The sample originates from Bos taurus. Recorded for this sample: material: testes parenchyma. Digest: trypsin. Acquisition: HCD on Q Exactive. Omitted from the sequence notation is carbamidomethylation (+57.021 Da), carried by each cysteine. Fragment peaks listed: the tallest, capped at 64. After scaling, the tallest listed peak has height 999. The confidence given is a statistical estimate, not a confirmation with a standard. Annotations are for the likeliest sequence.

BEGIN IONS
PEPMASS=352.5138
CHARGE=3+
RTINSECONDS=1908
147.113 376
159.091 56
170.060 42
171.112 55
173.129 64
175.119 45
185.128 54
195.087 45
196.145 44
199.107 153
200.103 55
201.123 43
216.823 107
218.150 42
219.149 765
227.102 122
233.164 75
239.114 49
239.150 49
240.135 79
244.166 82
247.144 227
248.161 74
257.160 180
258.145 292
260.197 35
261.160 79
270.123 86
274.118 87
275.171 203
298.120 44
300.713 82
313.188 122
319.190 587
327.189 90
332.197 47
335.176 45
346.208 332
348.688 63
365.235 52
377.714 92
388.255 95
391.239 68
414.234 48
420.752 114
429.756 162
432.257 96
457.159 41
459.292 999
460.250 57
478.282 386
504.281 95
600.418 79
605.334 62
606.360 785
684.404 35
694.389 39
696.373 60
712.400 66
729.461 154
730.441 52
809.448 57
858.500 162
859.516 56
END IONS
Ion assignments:
147.113: y1 +K
218.150: y2 +A
388.255: y4 +GI
327.189: y6 2+ +HQ
377.714: y7 2+ +T
201.123: y2-NH3
274.118: a2
159.091: imm W
Best match: DWTHQGIAK
How sure: 55%
Other candidates: DWTHQIGAK 35%
The peaks leave doubt about the order of one residue pair.
Measured neutral mass: 1054.520 Da